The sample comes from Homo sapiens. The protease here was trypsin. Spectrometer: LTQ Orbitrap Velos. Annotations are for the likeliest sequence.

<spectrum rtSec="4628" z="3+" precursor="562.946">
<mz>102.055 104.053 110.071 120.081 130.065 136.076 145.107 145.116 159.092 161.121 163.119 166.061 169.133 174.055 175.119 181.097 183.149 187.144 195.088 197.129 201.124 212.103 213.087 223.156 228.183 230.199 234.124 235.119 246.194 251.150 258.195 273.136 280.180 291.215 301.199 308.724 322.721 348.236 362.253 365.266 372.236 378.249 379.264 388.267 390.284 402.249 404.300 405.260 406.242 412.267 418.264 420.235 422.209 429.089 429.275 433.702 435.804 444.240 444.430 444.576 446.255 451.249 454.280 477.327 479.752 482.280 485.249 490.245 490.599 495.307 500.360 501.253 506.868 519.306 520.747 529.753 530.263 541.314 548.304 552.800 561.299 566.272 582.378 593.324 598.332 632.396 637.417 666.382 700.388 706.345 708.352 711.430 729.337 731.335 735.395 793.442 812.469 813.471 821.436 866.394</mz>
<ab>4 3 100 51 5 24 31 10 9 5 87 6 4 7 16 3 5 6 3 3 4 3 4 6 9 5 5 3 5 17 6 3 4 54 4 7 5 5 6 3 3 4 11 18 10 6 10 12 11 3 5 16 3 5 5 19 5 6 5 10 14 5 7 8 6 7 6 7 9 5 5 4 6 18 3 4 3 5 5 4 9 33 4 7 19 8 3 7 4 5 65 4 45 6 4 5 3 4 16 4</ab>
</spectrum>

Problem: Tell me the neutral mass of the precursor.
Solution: 1685.816 Da, calculated as (m/z − 1.00728) × 3.

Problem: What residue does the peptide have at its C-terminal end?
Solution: The residue is lysine (K).

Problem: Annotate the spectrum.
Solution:
ion	m/z
y1 +K[iTRAQ4plex]	291.215
y2 +D	406.242
y3 +C[Carbamidomethyl]	566.272
y4 +Y	729.337
y5 +H	866.394
y5(2+)	433.702
y6(2+) +L	490.245
b1 +[iTRAQ4plex]-L	258.195
b3 +GM	446.255
b4 +F	593.324
b5 +D	708.352
b6 +L	821.436
b7(2+) +H	479.752
a1	230.199
a3	418.264
a6	793.442
internal LH-CO	223.156
internal LH	251.150
M immonium	104.053
H immonium	110.071
F immonium	120.081
Y immonium	136.076

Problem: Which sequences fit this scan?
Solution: [iTRAQ4plex]-LGMFDLHYC[Carbamidomethyl]DK[iTRAQ4plex], probability 99%